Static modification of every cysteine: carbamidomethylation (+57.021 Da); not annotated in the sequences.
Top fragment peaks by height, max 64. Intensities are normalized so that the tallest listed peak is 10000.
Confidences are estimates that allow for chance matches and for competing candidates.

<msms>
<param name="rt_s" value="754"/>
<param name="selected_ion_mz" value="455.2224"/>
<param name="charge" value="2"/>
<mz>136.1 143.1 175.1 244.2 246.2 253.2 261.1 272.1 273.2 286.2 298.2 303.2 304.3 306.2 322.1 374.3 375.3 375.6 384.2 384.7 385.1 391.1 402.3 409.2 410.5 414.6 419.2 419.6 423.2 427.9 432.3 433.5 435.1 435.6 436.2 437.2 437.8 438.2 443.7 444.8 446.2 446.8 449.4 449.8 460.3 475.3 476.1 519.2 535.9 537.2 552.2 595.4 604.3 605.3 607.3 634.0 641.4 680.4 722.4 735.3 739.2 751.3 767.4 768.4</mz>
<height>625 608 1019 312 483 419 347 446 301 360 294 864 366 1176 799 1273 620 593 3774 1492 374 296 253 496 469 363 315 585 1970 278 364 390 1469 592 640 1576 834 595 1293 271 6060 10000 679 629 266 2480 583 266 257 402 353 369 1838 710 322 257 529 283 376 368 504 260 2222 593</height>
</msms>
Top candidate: AAYETAQR, 99%
Modified residues: none | Calculated mass: 908.4352 Da | Share of listed intensity explained: 44% | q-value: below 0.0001 | From protein: Uncharacterized protein (AB1Y20_011252, A0AB34IMC6) | Location: 454-461 | Protein's organism: Prymnesium parvum | Observed mass: 908.430 Da | Order not fixed by the main ion series: none
Fragment annotation: 136.1 immonium Y, 143.1 b2, 175.1 y1, 286.2 y2-NH3, 303.2 y2, 306.2 b3, 374.3 y3, 384.2 y6++, 435.1 b4, 446.2 prec-H2O++, 475.3 y4, 476.1 y4 13C, 604.3 y5, 605.3 y5 13C, 607.3 b6, 735.3 b7, 767.4 y6, 768.4 y6 13C

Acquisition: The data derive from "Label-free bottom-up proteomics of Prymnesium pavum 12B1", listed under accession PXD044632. In terms of species, the sample is from Prymnesium parvum. Sample details: strain: 12B1; material: lyophilized cell pellet; extract: tryptic peptides (urea/SDS lysate). Peptides were generated by digestion with trypsin. Fragment spectra were generated by CID and measured on Orbitrap Fusion. Fragment m/z values are accurate only to about 0.5.